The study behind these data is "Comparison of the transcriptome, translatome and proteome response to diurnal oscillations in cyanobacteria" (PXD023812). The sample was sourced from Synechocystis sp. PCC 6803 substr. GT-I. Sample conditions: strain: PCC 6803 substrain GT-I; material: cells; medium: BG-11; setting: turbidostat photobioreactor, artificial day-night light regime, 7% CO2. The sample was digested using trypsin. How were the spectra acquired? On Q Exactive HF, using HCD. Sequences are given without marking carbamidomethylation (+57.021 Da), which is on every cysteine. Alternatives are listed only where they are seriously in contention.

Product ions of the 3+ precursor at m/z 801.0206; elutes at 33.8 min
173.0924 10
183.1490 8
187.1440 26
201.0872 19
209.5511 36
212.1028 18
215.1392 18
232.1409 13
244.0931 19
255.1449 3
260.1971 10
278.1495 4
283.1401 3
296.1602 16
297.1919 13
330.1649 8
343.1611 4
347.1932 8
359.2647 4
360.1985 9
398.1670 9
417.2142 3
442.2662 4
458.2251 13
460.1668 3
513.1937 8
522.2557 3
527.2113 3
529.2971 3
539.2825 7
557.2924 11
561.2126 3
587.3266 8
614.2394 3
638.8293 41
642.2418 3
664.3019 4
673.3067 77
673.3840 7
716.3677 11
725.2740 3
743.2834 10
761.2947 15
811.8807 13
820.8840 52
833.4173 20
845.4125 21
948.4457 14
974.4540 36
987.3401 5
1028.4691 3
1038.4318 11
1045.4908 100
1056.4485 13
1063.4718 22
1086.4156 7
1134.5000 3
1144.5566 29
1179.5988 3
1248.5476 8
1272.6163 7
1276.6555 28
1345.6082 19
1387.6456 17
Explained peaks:
260.1971,y2
359.2647,y3
673.3840,y7
833.4173,y8
417.2142,y8(2+)
948.4457,y9
1063.4718,y10
1134.5000,y11
1248.5476,y13
1345.6082,y14
673.3067,y14(2+)
820.8840,y17(2+)
201.0872,b2
761.2947,b8
1056.4485,b11
664.3019,y14-H2O(2+)
811.8807,y17-H2O(2+)
398.1670,b5-H2O
527.2113,b6-H2O
642.2418,b7-H2O
743.2834,b8-H2O
1038.4318,b11-H2O
173.0924,a2
212.1028,int. PGG
244.0931,int. GAN[Deamidated]
278.1495,int. TPP-H2O
283.1401,int. PGGA
296.1602,int. TPP
513.1937,int. PGGAN[Deamidated]D
Peptide: AEAGSEDTPPTPGGAN[Deamidated]DCGGAEVIK
Conf.: highly likely
Could also be: none
PTMs: deamidation on N16; Monoisotopic mass: 2400.0387 Da; Error: +0.5 ppm; Explained intensity: 45%; Cleavages seen: 11 of 24; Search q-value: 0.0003; Organism: Synechocystis sp.; Neutral mass: 2400.040 Da; Order not shown by the fragments: A1-E2, A3-T8, P9-T11, G19-E22, I24-K25